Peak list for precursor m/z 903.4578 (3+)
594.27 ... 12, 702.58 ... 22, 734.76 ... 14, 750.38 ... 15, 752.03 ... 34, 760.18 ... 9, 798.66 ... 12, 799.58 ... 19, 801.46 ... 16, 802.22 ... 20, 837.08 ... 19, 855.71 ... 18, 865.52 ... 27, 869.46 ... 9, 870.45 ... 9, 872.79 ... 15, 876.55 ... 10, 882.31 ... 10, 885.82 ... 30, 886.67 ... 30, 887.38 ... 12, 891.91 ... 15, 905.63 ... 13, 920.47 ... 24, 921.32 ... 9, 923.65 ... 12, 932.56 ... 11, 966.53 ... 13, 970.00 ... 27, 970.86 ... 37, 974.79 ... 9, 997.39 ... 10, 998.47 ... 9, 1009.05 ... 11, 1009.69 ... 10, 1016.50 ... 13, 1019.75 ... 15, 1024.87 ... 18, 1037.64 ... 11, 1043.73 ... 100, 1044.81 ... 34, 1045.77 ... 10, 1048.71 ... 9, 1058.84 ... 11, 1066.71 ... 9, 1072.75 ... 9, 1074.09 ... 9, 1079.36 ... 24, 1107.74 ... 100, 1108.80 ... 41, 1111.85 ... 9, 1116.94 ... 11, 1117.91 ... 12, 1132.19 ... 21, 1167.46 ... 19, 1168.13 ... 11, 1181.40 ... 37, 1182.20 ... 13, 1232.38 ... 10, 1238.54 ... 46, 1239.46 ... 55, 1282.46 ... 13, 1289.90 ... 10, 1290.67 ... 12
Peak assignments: y15++ or y7+ 799.58, b8+ 869.46, y17++ 920.47, y18++ 970.00, y19++ 1043.73, y20++ 1079.36, y21++ 1107.74, y22++ or b22++ 1181.40, y23++ or b23++ 1238.54
Likeliest peptide: MTDFGAFVELESGIDALLHVSQ(+0.98)ISK, 55%
Measured neutral mass: 2707.352 Da

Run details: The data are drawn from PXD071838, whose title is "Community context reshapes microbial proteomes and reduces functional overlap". Pellets sonicated, supernatant proteins enriched with StrataClean beads; SDS-PAGE lanes cut and in-gel digested (pairwise pellets: S-Trap plus basic pH RP fractionation). C18 nanoLC 100 min gradient, CID on LTQ Orbitrap, Orbitrap Velos Pro or Orbitrap Elite. Peptides were produced with trypsin as the protease. Fragmentation was carried out by CID. Expect fragment mass errors of up to 0.5 m/z.